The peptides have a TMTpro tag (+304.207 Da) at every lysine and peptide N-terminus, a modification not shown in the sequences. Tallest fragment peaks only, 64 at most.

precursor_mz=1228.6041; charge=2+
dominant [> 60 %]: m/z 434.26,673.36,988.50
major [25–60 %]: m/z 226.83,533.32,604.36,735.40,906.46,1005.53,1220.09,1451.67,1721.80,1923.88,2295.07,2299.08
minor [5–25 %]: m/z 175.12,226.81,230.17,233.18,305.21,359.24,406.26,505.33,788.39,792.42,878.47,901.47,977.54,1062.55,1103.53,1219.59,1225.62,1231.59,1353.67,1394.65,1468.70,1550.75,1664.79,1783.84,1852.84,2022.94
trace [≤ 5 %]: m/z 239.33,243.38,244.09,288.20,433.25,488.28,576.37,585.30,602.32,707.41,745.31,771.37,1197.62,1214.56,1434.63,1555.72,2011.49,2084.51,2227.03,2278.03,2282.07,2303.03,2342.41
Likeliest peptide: EVAMGNVGYQDSLDANEAIR
Estimated probability: 99%
Alternatives: -
Monoisotopic mass: 2455.1974 Da; Precursor mass error: -1.5 ppm; Matched intensity: 86%; Bonds covered: 19 of 19; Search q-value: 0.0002; Protein: DNA-directed RNA polymerase subunit omega (rpoZ, Q6MMQ7); Location: 52-71; Taxon: Bdellovibrio bacteriovorus; Observed mass: 2455.194 Da
Peak labels:
mz,ion
175.12,y1
244.09,internal QD
288.20,y2
305.21,tag ion
359.24,y3
406.26,a1
434.26,b1
488.28,y4
505.33,a2
533.32,b2
576.37,a3
585.30,y5-NH3
602.32,y5
604.36,b3
673.36,y6
707.41,a4
735.40,b4
788.39,y7
792.42,b5
878.47,a6
901.47,y8
906.46,b6
977.54,a7
988.50,y9
1005.53,b7
1062.55,b8
1103.53,y10
1197.62,a9
1214.56,y11-NH3
1219.59,prec-H2O++
1220.09,prec-NH3++
1225.62,b9
1231.59,y11
1353.67,b10
1394.65,y12
1451.67,y13
1468.70,b11
1550.75,y14
1555.72,b12
1664.79,y15
1721.80,y16
1783.84,b14
1852.84,y17
1923.88,y18
2022.94,y19
2282.07,b19

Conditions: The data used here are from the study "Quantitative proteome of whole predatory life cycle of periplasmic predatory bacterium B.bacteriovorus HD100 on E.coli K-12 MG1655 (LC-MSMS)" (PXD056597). Species sampled: Bdellovibrio bacteriovorus HD100. Recorded for this sample: strain: HD100 and K-12 MG1655; material: cell pellet; genotype: wild type; medium: Ca/HEPES buffer. Digestion protease: trypsin. The peptides were measured on Orbitrap Fusion Lumos.